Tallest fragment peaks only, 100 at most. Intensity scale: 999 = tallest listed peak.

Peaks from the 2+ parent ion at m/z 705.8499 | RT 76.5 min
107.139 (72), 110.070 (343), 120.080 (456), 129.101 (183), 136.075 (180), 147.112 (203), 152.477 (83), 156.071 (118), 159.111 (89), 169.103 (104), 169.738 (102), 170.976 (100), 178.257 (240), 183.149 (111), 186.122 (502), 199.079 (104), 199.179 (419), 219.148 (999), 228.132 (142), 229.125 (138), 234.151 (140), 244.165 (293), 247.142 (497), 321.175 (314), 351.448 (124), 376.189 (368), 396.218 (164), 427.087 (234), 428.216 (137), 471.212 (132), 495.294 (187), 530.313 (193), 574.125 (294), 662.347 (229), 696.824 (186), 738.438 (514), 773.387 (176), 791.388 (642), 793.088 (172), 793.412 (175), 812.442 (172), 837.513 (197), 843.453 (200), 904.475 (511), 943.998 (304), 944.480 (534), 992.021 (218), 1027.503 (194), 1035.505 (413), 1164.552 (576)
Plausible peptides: {"FVEMIENQVSSK": 0.99}
Mods: none; Monoisotopic mass: 1409.6861 Da; Error: -0.6 ppm; Intensity explained: 43%; Backbone bonds with an ion: 7 of 11; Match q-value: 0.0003
Peak labels: 219.148: a2, 791.388: y7, 1164.552: y10, 904.475: y8, 247.142: b2, 120.080: imm(F), 1035.505: y9, 376.189: b3, 321.175: y3, 662.347: y6, 147.112: y1, 129.101: y1-18, 773.387: y7-18, 228.132: int QV

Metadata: Yeast (Saccharomyces cerevisiae) strains expressing HA-tagged Tom40 or a Tom40-18 variant were compared with a pdr5-deletion strain carrying the empty p426-ADH vector, four replicates each. The design likely probes proteins associated with the mitochondrial outer membrane translocase Tom40. Digestion enzyme: trypsin. Peptide fragmentation: HCD.